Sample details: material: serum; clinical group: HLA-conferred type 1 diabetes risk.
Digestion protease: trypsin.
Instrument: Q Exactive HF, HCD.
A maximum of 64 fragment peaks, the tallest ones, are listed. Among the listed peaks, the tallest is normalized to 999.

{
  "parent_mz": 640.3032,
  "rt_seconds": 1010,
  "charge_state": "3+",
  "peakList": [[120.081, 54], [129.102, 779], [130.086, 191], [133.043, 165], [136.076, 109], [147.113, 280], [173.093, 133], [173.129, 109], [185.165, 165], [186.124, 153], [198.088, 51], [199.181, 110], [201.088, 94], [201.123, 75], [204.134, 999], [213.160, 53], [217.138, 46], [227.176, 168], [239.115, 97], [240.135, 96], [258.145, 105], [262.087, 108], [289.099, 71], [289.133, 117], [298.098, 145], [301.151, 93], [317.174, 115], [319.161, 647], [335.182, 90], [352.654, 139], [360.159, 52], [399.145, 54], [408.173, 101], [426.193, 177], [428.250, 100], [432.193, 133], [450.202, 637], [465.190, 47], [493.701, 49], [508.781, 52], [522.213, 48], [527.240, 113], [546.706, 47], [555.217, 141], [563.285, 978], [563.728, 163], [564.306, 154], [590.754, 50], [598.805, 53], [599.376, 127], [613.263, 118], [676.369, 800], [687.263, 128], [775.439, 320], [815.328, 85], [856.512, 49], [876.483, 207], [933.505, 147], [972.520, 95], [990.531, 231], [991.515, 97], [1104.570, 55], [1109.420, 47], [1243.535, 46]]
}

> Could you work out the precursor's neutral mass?
The value is 1917.888 Da, the product of (m/z − 1.00728) and 3.

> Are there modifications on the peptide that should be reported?
Yes. To be listed: carbamidomethylation on C2 and carbamidomethylation on C5.

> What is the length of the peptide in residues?
Length: 17 residues.

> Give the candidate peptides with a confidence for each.
KC(+57.02)HTC(+57.02)QNGGTVILMDGK (99%)

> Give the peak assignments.
147.113 (y1 +K); 204.134 (y2 +G); 319.161 (y3 +D); 450.202 (y4 +M); 563.285 (y5 +L); 676.369 (y6 +I); 775.439 (y7 +V); 876.483 (y8 +T); 933.505 (y9 +G); 990.531 (y10 +G); 1104.570 (y11 +N); 289.133 (b2 +KC(+57.02)); 426.193 (b3 +H); 527.240 (b4 +T); 687.263 (b5 +C(+57.02)); 815.328 (b6 +Q); 408.173 (b6(2+)); 465.190 (b7(2+) +N); 493.701 (b8(2+) +G); 522.213 (b9(2+) +G); 1243.535 (b11 +TV); 129.102 (y1-H2O); 130.086 (y1-NH3); 186.124 (y2-H2O); 301.151 (y3-H2O); 432.193 (y4-H2O); 972.520 (y10-H2O); 563.728 (b10-H2O(2+)); 613.263 (b11-H2O(2+)); 173.129 (internal TV-CO); 185.165 (internal VI-CO); 199.181 (internal IL-CO); 201.123 (internal TV); 213.160 (internal VI); 227.176 (internal IL); 239.115 (internal HT); 240.135 (internal GTV-H2O); 258.145 (internal GTV); 262.087 (internal TC(+57.02)); 289.099 (internal C(+57.02)Q); 298.098 (internal C(+57.02)H); 360.159 (internal LMD); 399.145 (internal C(+57.02)HT); 133.043 (immonium C(cam))

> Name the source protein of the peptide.
Complement component C9 (C9, P02748), residues 509 to 525.

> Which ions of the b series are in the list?
b2, b3, b4, b5, b6, b7, b8, b9 and b11.